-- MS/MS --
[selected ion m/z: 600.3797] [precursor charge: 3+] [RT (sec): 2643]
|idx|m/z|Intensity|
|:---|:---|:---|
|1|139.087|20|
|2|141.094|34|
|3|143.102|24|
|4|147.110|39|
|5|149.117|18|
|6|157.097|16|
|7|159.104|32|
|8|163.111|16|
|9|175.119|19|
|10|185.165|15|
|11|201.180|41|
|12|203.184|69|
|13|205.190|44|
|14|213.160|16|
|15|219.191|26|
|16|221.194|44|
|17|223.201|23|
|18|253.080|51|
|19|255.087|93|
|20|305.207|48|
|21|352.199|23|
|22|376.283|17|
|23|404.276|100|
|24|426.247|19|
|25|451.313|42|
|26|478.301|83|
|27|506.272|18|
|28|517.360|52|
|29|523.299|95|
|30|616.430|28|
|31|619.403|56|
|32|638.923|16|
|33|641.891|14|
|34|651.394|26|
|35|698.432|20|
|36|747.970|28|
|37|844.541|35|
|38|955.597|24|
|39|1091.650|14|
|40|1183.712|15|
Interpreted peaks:
175.12 → y1
185.17 → int LV-CO
213.16 → int LV
352.20 → y3-NH3
376.28 → a1
404.28 → b1
426.25 → y4
478.30 → y6^2+
506.27 → y5-NH3
517.36 → b2
523.30 → y5
616.43 → b3
638.92 → b6^2+
641.89 → y9^2+
698.43 → y10^2+
844.54 → b5
955.60 → y6
1183.71 → y8
Top candidate: [iTRAQ8plex]-VLVLDK[iTRAQ8plex]PGPPR, very high
Mods: an iTRAQ 8-plex tag on the N-terminus and an iTRAQ 8-plex tag on K6
Theoretical neutral mass: 1798.1290 Da
Intensity explained: 43%
Backbone bonds with an ion: 7 of 10
Neutral mass: 1798.117 Da
Stretches of unproven order: L4-D5, G8-P10

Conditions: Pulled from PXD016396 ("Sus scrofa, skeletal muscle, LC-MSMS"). The sample comes from Sus scrofa domesticus. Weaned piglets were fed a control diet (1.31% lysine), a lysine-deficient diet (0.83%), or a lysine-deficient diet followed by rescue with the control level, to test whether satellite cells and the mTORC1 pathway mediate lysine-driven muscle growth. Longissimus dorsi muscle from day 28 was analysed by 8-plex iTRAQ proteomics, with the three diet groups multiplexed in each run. Digested with trypsin. Acquisition: HCD on Orbitrap Fusion.